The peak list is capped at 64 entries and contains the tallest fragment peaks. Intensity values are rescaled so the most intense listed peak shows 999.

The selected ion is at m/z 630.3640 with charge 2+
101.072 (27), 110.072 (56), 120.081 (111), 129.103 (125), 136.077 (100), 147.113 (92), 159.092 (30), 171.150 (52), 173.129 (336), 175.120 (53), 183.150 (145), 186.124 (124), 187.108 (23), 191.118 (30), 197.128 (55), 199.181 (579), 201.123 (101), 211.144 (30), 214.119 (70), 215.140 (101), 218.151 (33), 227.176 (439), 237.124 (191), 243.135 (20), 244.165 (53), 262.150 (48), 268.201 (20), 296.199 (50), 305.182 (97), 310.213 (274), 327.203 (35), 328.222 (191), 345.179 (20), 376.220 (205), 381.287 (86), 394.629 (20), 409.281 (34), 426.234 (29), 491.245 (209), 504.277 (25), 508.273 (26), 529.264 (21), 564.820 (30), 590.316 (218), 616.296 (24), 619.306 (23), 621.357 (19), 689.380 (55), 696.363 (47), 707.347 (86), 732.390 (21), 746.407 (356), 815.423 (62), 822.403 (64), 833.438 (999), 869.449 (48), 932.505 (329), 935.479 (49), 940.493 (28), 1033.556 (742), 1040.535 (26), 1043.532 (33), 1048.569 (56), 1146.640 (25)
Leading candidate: ILTVSGVVDASAK
Reliability: 99%
Mods: none
Elemental formula: C55H98N14O19
Matched intensity: 71%
Backbone bonds with an ion: 12 of 12
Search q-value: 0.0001
Organism: Verticillium dahliae
Order not fixed by the main ion series: none
Fragment matches:
101.072 27 ?
110.072 56 ?
120.081 111 ?
129.103 125 y(1)-H2O+
136.077 100 ?
147.113 92 y(1)+
159.092 30 ?
171.150 52 ?
173.129 336 ?
175.120 53 ?
183.150 145 ?
186.124 124 ?
187.108 23 internal VS
191.118 30 ?
197.128 55 internal LT-H2O
199.181 579 a(2)+
201.123 101 y(2)-NH3+
211.144 30 ?
214.119 70 ?
215.140 101 internal LT
218.151 33 y(2)+
227.176 439 b(2)+
237.124 191 ?
243.135 20 ?
244.165 53 ?
262.150 48 ?
268.201 20 ?
296.199 50 ?
305.182 97 y(3)+
310.213 274 b(3)-H2O+
327.203 35 ?
328.222 191 b(3)+
345.179 20 internal TVSG
376.220 205 y(4)+
381.287 86 ?
394.629 20 ?
409.281 34 b(4)-H2O+
426.234 29 ?
491.245 209 y(5)+
504.277 25 ?
508.273 26 y(11)-H2O++
529.264 21 ?
564.820 30 y(12)-H2O++
590.316 218 y(6)+
616.296 24 ?
619.306 23 ?
621.357 19 parent-H2O++
689.380 55 y(7)+
696.363 47 ?
707.347 86 ?
732.390 21 ?
746.407 356 y(8)+
815.423 62 y(9)-H2O+
822.403 64 ?
833.438 999 y(9)+
869.449 48 ?
932.505 329 y(10)+
935.479 49 ?
940.493 28 ?
1033.556 742 y(11)+
1040.535 26 ?
1043.532 33 ?
1048.569 56 ?
1146.640 25 y(12)+

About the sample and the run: This one is from Verticillium dahliae JR2. Sample details: strain: JR2; material: mycelium; medium: potato dextrose medium; time: 72 h growth; extract: GFP-Trap affinity pull-down. The protease here was trypsin. Spectra from Q Exactive HF. Charge deconvolution was applied to those fragments whose charge was readable.